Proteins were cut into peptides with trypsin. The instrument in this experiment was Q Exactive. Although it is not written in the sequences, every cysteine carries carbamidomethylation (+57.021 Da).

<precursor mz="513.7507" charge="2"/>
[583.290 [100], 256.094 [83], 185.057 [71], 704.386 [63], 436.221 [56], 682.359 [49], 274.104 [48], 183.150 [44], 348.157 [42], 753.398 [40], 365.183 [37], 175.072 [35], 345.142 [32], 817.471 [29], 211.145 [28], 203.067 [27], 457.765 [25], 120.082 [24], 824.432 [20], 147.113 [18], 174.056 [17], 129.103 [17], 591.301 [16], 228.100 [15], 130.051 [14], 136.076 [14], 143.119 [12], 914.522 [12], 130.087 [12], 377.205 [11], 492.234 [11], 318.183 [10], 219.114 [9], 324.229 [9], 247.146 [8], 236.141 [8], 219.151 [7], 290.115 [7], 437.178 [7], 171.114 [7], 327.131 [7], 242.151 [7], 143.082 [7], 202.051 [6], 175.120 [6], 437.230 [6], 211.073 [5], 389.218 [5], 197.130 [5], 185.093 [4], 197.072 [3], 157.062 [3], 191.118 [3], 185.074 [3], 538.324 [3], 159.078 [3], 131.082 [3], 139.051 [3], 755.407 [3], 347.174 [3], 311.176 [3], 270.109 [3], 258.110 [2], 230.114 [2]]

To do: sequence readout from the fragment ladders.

Precursor: m/z 513.7507; charge: 2+; neutral mass: 1025.487 Da.

Reading from the C-terminal end, the y series starts at water plus a proton (19.018):
y1 147.113: +128.095 = K
y 365.183: +218.070 = a gap (could be A + M(+15.99), or M + S, in either order)
y 436.221: +71.038 = A
y 583.290: +147.069 = F
y 682.359: +99.069 = V
y 753.398: +71.039 = A
y 824.432: +71.034 = A
Whole peptide (MH+) minus the last y ion: 202.06 = a gap (could be A + M, or D + S, in either order)

b ladder as read from the N-terminus, with a proton (1.007) as the base:
b2 203.067: +202.060 = a gap (could be A + M, or D + S, in either order)
b3 274.104: +71.037 = A
b4 345.142: +71.038 = A

The steps fix [202.060]AAVFA[218.070]K, where a mass stands for residues that they leave open.

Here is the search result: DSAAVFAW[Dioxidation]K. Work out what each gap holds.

DS weighs 202.059, for the gap of 202.060.
W[Dioxidation] weighs 218.069, for the gap of 218.070.
The peptide's calculated mass is 1025.482 Da.

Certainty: 0.90
Peaks accounted for:
- y1, 147.113
- y2, 365.183
- y3, 436.221
- y4, 583.290
- y5, 682.359
- y6, 753.398
- y6(2+), 377.205
- y7, 824.432
- b2, 203.067
- b3, 274.104
- b4, 345.142
- y1-18, 129.103
- y1-17, 130.087
- y2-18, 347.174
- y2-17, 348.157
- b2-18, 185.057
- b3-18, 256.094
- b4-18, 327.131
- a2, 175.072
- internal-SA-28, 131.082
- internal-AA, 143.082
- internal-AV-28, 143.119
- internal-SA, 159.078
- internal-AV, 171.114
- internal-FA-28, 191.118
- internal-FA, 219.114
- internal-VF-28, 219.151
- internal-SAA, 230.114
- internal-AAV, 242.151
- internal-VF, 247.146
- internal-AW[Dioxidation], 290.115
- internal-AVF, 318.183
- internal-AAVF, 389.218
- imm(F), 120.082